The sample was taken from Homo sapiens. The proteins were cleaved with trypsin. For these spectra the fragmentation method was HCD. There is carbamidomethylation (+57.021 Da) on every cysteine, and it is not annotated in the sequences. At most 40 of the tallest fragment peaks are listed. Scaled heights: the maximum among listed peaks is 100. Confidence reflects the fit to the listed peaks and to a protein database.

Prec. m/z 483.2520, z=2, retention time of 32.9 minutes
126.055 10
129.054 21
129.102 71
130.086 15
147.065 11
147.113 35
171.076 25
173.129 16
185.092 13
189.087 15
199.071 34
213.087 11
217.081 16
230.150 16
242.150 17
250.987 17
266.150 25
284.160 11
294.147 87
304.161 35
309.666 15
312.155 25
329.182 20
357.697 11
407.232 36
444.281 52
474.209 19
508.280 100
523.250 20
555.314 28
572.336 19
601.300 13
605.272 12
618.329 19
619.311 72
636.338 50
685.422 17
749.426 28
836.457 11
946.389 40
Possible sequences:
#1 ESLQTLM[+15.9949]K [99%]
Elemental formula: C40H72N10O15S | Theoretical neutral mass: 964.4899 Da | Precursor error: -0.5 ppm | Bonds covered: 7 of 7 | Neutral mass: 964.489 Da | Stretches of unproven order: none
Peak assignments:
y1-H2O: 129.102
y1-NH3: 130.086
y1: 147.113
a2: 189.087
b2-H2O: 199.071
b2: 217.081
y2-CH4SO: 230.150
LQ internal: 242.150
y2: 294.147
y5-H2O²⁺: 309.666
b3-H2O: 312.155
SLQ internal: 329.182
y3: 407.232
y4-CH4SO: 444.281
y4: 508.280
y5-CH4SO: 572.336
y5-H2O: 618.329
y5-NH3: 619.311
y5: 636.338
y6-CH4SO: 685.422
y6: 749.426
y7: 836.457